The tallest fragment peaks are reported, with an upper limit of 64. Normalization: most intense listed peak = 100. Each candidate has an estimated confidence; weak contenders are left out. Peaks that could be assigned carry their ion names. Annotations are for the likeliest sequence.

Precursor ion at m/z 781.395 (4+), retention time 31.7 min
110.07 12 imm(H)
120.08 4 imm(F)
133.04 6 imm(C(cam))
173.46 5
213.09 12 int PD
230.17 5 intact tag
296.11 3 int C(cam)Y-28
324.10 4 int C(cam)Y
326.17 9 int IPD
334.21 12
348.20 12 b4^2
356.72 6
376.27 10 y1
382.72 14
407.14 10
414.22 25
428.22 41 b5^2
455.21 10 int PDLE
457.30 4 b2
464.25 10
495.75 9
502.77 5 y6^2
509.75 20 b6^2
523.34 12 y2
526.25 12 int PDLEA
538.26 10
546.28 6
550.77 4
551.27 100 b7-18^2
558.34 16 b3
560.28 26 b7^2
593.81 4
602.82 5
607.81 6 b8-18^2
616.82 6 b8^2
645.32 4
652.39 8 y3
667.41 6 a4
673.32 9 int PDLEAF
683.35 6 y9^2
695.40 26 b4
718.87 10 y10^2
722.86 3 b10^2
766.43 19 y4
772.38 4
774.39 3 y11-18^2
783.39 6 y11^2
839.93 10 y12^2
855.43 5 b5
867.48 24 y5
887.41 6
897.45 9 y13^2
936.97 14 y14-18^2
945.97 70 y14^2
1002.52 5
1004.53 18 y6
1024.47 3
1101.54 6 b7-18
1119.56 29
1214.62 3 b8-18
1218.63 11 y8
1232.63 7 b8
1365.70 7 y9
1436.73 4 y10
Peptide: (tmt)-LNTHC(cam)YTIPDLEAFVDHTNEFK(tmt)
Reliability: 98%
PTMs: a TMT 6/10/11-plex tag on the N-terminus, carbamidomethylation on C5 and a TMT 6/10/11-plex tag on K22
Intensity explained: 78%
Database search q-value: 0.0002
Protein match: Amidohydrolase-related domain-containing protein (CTHT_0019320, G0S318)
Order not shown by the fragments: L1-N2, V15-D16

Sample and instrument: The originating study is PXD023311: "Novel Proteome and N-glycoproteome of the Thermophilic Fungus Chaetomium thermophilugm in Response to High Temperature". The specimen is from Thermochaetoides thermophila. Sample conditions: strain: CGMCC 3.17990; material: mycelium; medium: CCM medium; time: 3 days growth; temperature: 30, 50 and 55 °C mixed in one TMT set; fraction: 3. Enzyme: trypsin. Recorded with HCD fragmentation (instrument: Q Exactive Plus).